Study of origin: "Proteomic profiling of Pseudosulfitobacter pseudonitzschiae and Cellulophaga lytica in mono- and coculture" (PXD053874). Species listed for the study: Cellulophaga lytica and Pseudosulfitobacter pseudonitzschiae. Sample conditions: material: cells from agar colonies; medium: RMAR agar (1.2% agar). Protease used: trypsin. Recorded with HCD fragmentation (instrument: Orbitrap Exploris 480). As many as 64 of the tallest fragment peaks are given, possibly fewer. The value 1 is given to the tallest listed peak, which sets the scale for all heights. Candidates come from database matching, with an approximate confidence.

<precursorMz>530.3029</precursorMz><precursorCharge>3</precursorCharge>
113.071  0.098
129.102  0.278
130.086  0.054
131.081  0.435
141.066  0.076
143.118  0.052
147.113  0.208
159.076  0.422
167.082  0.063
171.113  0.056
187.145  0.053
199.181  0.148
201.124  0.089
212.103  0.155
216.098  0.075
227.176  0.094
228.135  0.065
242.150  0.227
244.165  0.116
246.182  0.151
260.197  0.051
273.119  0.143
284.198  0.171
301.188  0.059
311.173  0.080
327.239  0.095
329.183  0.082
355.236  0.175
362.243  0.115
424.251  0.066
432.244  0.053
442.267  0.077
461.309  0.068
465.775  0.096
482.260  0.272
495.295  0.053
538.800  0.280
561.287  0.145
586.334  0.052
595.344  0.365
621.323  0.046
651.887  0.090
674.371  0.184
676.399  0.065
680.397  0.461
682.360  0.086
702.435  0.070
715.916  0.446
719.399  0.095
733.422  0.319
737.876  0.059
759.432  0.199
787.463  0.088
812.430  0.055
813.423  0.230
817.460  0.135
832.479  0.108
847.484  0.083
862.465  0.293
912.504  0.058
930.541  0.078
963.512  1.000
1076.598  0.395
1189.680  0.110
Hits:
1. ASAGLLITEGSQVSKK - very strong, 99%
PTMs: none
Share of listed intensity explained: 74%
Backbone bonds with an ion: 13 of 15
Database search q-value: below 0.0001
Protein: 12-oxophytodienoate reductase (Celly_2878, F0RBP5)
Residues: 50-65
Protein's organism: Cellulophaga lytica
Annotation:
m/z 129.102: y1-H2O+
m/z 130.086: y1-NH3+
m/z 131.081: a2+
m/z 141.066: b2-H2O+
m/z 143.118: internal-GL-CO
m/z 147.113: y1+
m/z 159.076: b2+
m/z 171.113: internal-GL
m/z 199.181: internal-LL-CO
m/z 212.103: b3-H2O+
m/z 216.098: internal-SQ
m/z 227.176: internal-LL
m/z 228.135: internal-QV
m/z 242.150: internal-AGL
m/z 273.119: internal-GSQ
m/z 284.198: internal-GLL
m/z 329.183: internal-SAGL
m/z 355.236: internal-AGLL
m/z 362.243: y3+
m/z 461.309: y4+
m/z 482.260: y9++
m/z 495.295: b6-H2O+
m/z 538.800: y10++
m/z 586.334: y11-H2O++
m/z 595.344: y11++
m/z 651.887: y12++
m/z 676.399: y6+
m/z 680.397: y13++
m/z 715.916: y14++
m/z 733.422: y7+
m/z 759.432: y15++
m/z 862.465: y8+
m/z 963.512: y9+
m/z 1076.598: y10+
m/z 1189.680: y11+